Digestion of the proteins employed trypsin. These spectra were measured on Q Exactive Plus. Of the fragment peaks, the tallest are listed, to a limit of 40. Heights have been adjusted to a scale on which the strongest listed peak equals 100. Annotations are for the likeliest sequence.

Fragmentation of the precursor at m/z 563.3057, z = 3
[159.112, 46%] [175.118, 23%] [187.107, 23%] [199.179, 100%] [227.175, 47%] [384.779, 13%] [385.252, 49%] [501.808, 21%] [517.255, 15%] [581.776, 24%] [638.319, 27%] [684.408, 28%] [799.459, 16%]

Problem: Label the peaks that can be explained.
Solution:
y(1) 175.118
y(3) 385.252
y(6) 684.408
y(9)²⁺ 517.255
y(10)²⁺ 581.776
y(11)²⁺ 638.319
b(2) 227.175
a(2) 199.179
internal SV-CO 159.112
internal SV 187.107

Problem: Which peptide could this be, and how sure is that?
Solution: LLSVIESM[+15.9949]DNGKPIR
Match probability: 0.99
Other possibilities: -